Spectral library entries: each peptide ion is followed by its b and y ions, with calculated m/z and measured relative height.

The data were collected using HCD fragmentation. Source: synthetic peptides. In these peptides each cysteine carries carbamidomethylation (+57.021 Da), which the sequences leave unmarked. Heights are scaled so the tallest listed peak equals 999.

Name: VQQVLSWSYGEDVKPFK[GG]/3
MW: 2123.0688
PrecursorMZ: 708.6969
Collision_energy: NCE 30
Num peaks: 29
228.134 699 b2
261.156 340 y1
356.193 420 b3
408.224 80 y2
455.261 190 b4
488.759 40 y7++
505.277 999 y3
517.269 40 y8++
568.345 120 b5
598.801 80 y9++
633.372 350 y4
642.317 50 y10++
655.377 60 b6
732.440 240 y5
735.357 40 y11++
778.873 50 y12++
835.415 40 y13++
841.457 20 b7
847.467 260 y6
884.949 20 y14++
928.489 40 b8
948.978 20 y15++
976.510 190 y7
1033.531 549 y8
1196.595 190 y9
1283.627 200 y10
1469.706 40 y11
1556.738 40 y12
1669.822 20 y13

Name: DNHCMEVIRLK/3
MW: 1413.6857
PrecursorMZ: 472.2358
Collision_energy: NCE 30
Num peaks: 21
147.113 300 y1
230.077 70 b2
260.197 60 y2
264.087 30 b4++
265.195 110 y4++
314.729 230 y5++
367.136 80 b3
394.129 80 b6++
416.298 290 y3
524.786 150 y8++
527.167 280 b4
529.382 999 y4
578.255 130 b9++
593.315 370 y9++
628.450 669 y5
658.207 210 b5
757.493 310 y6
787.250 390 b6
886.318 60 b7
888.534 110 y7
1048.564 120 y8

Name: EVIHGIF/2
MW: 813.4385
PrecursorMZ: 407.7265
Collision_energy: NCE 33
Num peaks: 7
166.086 999 y1
229.118 33 b2
473.251 98 y4
479.261 33 b4
536.283 185 b5
586.335 65 y5
649.367 33 b6

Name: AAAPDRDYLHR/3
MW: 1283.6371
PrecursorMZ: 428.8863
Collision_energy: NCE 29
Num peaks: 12
143.081 380 b2
175.119 220 y1
214.119 50 b3
312.178 70 y2
425.262 30 y3
430.230 190 y6++
487.744 120 y7++
536.270 999 y8++
571.789 899 y9++
588.325 90 y4
607.307 480 y10++
703.352 40 y5

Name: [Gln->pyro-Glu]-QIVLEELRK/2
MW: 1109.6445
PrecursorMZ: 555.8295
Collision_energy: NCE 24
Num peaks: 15
147.113 180 y1
303.214 130 y2
324.192 549 b3
337.695 70 y5++
394.237 919 y6++
416.298 240 y3
437.276 370 b4
443.771 639 y7++
545.341 719 y4
566.318 180 b5
674.383 999 y5
695.361 70 b6
787.467 529 y6
886.536 40 y7
964.546 150 b8

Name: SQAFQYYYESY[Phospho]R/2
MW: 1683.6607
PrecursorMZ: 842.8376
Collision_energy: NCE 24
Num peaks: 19
175.119 110 y1
216.098 609 b2
287.135 699 b3
418.149 50 y2
434.203 240 b4
505.181 220 y3
562.262 190 b5
626.240 30 y8++
634.223 160 y4
699.774 40 y9++
725.325 220 b6
735.292 90 y10++
797.287 579 y5
888.389 50 b7
960.350 769 y6
1123.413 999 y7
1251.472 270 y8
1398.540 420 y9
1469.577 430 y10

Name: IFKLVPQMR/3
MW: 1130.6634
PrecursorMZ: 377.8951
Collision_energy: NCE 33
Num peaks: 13
175.119 450 y1
261.160 40 b2
266.139 210 y4++
306.159 250 y2
389.255 200 b3
434.218 290 y3
436.263 10 y7++
502.339 120 b4
531.271 999 y4
601.407 10 b5
630.339 240 y5
743.423 490 y6
871.518 20 y7

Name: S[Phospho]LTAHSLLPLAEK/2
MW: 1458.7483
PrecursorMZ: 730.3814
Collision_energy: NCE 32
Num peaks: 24
147.113 340 y1
276.155 300 y2
281.090 30 b2
347.193 380 y3
382.137 70 b3
460.277 70 y4
500.747 50 b9++
504.298 430 y9++
539.816 170 y10++
557.329 999 y5
590.233 70 b5
590.340 220 y11++
646.882 110 y12++
670.413 210 y6
677.265 30 b6
783.497 240 y7
790.349 50 b7
870.529 739 y8
903.434 260 b8
1007.588 450 y9
1078.625 190 y10
1113.570 30 b10
1179.673 40 y11
1184.608 30 b11

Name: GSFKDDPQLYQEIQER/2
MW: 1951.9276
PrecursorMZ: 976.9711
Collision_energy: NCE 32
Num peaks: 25
175.119 130 y1
292.129 20 b3
304.162 50 y2
420.224 30 b4
432.220 130 y3
535.251 200 b5
545.304 140 y4
650.278 529 b6
652.336 40 y10++
674.347 120 y5
747.331 10 b7
802.405 180 y6
831.410 110 y13++
875.389 40 b8
904.944 40 y14++
948.460 20 y15++
965.469 330 y7
988.473 60 b9
1078.553 150 y8
1151.537 30 b10
1206.611 60 y9
1303.664 999 y10
1418.691 140 y11
1533.718 180 y12
1661.813 20 y13

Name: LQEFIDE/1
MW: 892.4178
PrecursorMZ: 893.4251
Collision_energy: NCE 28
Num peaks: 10
148.060 40 y1
242.150 999 b2
263.087 200 y2
371.193 989 b3
376.171 140 y3
518.261 649 b4
523.240 90 y4
631.345 140 b5
652.282 60 y5
746.372 50 b6

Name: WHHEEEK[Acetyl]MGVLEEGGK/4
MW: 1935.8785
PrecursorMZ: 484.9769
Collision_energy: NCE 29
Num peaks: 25
147.113 70 y1
204.134 70 y2
261.156 320 y3
316.666 100 y6++
324.146 50 b2
340.151 100 b7+++
390.198 350 y4
402.838 30 b9+++
424.670 50 b6++
461.204 30 b3
509.723 999 b7++
519.241 529 y5
575.243 200 b8++
603.753 709 b9++
632.325 689 y6
653.288 150 b10++
709.830 10 b11++
719.290 30 b5
731.393 60 y7
788.415 50 y8
848.332 60 b6
1018.438 100 b7
1149.478 30 b8
1206.500 80 b9
1305.568 10 b10

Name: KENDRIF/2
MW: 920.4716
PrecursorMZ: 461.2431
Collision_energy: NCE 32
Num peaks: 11
166.086 50 y1
258.145 30 b2
279.170 10 y2
322.162 90 b5++
378.704 20 b6++
435.271 160 y3
487.215 30 b4
550.298 70 y4
643.316 30 b5
664.341 609 y5
793.384 999 y6